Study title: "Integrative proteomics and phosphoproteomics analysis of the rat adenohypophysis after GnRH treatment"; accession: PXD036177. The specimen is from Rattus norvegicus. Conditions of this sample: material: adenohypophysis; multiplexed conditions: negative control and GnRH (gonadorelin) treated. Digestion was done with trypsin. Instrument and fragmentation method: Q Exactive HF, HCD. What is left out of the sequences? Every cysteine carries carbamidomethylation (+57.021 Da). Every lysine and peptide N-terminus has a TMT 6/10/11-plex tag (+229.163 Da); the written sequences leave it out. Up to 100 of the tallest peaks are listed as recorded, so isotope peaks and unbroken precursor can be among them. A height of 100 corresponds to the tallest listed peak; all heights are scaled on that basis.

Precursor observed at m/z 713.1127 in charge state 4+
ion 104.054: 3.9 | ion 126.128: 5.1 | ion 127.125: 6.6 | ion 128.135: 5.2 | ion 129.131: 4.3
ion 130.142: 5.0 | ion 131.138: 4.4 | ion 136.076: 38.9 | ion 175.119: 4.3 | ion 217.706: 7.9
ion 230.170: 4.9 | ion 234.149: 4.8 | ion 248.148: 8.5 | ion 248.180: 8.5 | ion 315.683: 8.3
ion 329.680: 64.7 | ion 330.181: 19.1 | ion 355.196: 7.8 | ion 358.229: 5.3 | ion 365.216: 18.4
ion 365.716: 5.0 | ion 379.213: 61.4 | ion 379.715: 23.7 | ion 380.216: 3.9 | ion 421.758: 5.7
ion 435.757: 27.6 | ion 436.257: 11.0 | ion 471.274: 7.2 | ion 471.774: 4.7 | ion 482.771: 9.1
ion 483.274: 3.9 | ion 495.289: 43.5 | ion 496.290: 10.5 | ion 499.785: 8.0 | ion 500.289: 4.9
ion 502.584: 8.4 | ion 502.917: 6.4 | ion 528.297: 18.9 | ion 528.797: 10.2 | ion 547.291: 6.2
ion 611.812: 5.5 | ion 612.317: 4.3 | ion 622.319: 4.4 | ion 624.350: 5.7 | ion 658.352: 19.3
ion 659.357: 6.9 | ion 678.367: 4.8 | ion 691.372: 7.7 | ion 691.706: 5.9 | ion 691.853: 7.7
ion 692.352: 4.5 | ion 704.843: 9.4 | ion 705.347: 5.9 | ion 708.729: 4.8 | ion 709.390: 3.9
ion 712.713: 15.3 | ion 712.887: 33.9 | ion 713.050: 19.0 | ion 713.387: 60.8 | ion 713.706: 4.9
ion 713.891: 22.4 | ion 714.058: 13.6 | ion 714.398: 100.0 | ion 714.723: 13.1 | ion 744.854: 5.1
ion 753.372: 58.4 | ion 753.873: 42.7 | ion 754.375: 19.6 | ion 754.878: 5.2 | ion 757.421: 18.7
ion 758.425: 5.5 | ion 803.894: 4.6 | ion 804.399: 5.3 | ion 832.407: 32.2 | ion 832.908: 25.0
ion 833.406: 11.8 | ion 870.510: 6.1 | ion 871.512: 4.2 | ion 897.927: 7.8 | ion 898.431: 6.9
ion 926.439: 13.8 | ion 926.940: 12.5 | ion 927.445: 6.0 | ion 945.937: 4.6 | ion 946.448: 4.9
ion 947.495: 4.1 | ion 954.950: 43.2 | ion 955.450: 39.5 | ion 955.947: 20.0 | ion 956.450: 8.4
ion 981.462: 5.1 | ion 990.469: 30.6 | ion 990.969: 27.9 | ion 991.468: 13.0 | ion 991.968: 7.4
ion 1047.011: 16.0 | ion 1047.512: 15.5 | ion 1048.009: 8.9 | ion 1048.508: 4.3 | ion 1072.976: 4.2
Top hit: QHYVLAGGMGTPGEEEPSRPSPAPR (high)
Chemical formula: C120[13C]4H194N35[15N]O39S; Calculated mass: 2848.4129 Da; Share of listed intensity explained: 72%; Bonds covered: 17 of 24; Protein match: Huntingtin-interacting protein 1-related protein (Hip1r, Q99PW9); Protein positions: 1018-1042; Species: Rattus norvegicus; Measured neutral mass: 2848.422 Da; Order not shown by the fragments: G13-E14, P17-R19, P20-P24
Fragment annotation: 104.054 (immonium M) | 126.128 (tag reporter) | 127.125 (tag reporter) | 128.135 (tag reporter) | 129.131 (tag reporter) | 130.142 (tag reporter) | 131.138 (tag reporter) | 136.076 (immonium Y) | 175.119 (y1) | 230.170 (intact tag) | 248.148 (b2(2+)) | 329.680 (b3(2+)) | 330.181 (b3(2+) M+1) | 358.229 (b1) | 379.213 (b4(2+)) | 379.715 (b4(2+) M+1) | 380.216 (b4(2+) M+2) | 435.757 (b5(2+)) | 436.257 (b5(2+) M+1) | 471.274 (b6(2+)) | 471.774 (b6(2+) M+1) | 482.771 (y9(2+)) | 483.274 (y9(2+) M+1) | 495.289 (b2) | 496.290 (b2 M+1) | 499.785 (b7(2+)) | 500.289 (b7(2+) M+1) | 502.584 (y14(3+)) | 502.917 (y14(3+) M+1) | 528.297 (b8(2+)) | 528.797 (b8(2+) M+1) | 547.291 (y10(2+)) | 611.812 (y11(2+)) | 612.317 (y11(2+) M+1) | 622.319 (b10(2+)) | 624.350 (y6) | 658.352 (b3) | 659.357 (b3 M+1) | 704.843 (y13(2+)) | 705.347 (y13(2+) M+1) | 744.854 (y14-NH3(2+)) | 753.372 (y14(2+)) | 753.873 (y14(2+) M+1) | 754.375 (y14(2+) M+2) | 754.878 (y14(2+) M+3) | 757.421 (b4) | 758.425 (b4 M+1) | 803.894 (y15(2+)) | 804.399 (y15(2+) M+1) | 832.407 (y16(2+)) | 832.908 (y16(2+) M+1) | 833.406 (y16(2+) M+2) | 870.510 (b5) | 871.512 (b5 M+1) | 897.927 (y17(2+)) | 898.431 (y17(2+) M+1) | 926.439 (y18(2+)) | 926.940 (y18(2+) M+1) | 927.445 (y18(2+) M+2) | 945.937 (y19-H2O(2+)) | 954.950 (y19(2+)) | 955.450 (y19(2+) M+1) | 955.947 (y19(2+) M+2) | 956.450 (y19(2+) M+3) | 981.462 (y20-H2O(2+)) | 990.469 (y20(2+)) | 990.969 (y20(2+) M+1) | 991.468 (y20(2+) M+2) | 991.968 (y20(2+) M+3) | 1047.011 (y21(2+)) | 1047.512 (y21(2+) M+1) | 1048.009 (y21(2+) M+2) | 1048.508 (y21(2+) M+3)